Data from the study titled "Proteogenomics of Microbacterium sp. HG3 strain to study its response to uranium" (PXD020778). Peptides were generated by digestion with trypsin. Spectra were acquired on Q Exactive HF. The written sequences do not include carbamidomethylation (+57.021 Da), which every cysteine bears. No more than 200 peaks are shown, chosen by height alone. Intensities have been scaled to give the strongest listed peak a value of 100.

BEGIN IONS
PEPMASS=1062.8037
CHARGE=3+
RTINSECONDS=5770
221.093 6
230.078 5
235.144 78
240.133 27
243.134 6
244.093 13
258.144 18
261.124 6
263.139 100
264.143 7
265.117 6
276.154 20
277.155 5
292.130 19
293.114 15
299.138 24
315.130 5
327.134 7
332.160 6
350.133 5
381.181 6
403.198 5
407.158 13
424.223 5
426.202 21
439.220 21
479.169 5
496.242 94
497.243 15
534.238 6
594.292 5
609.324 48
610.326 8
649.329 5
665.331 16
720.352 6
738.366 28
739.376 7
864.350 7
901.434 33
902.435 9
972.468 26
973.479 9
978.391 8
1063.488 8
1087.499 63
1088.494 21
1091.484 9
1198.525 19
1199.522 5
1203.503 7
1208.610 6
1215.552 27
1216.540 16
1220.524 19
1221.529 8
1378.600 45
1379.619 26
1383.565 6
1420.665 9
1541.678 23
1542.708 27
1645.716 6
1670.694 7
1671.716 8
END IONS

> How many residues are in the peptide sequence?
A total of 26 residues.

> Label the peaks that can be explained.
mz,ion
276.154,y2 +EK
439.220,y3 +Y
496.242,y4 +G
609.324,y5 +I
738.366,y6 +E
901.434,y7 +Y
972.468,y8 +A
1087.499,y9 +D
1215.552,y10 +Q
1378.600,y11 +Y
1541.678,y12 +Y
263.139,b2 +VY
426.202,b3 +Y
594.292,b5 +PA
665.331,b6 +A
1645.716,b14
258.144,y2-H2O
720.352,y6-H2O
1198.525,y10-NH3
235.144,a2
221.093,internal GY
230.078,internal ND
240.133,internal PAA
243.134,internal LE
244.093,internal QD
261.124,internal YP
265.117,internal EY-CO
292.130,internal YQ
293.114,internal EY
299.138,internal YY-CO
315.130,internal QDA
327.134,internal YY
332.160,internal YPA
350.133,internal DAY
403.198,internal YPAA
407.158,internal YQD
534.238,internal PAAFM[Oxidation]
264.143,b2 M+1
277.155,y2 M+1
497.243,y4 M+1
610.326,y5 M+1
902.435,y7 M+1
973.479,y8 M+1
1088.494,y9 M+1
1199.522,y10-NH3 M+1

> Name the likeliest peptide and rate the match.
1. VYYPAAFM[Oxidation]TNDNLEYYQDAYEIGYEK	99%

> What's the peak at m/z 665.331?
Peak m/z 665.331 -> b6: the first 6 residues (VYYPAA), charge 1+.

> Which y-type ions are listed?
y2, y3, y4, y5, y6, y7, y8, y9, y10, y11 and y12.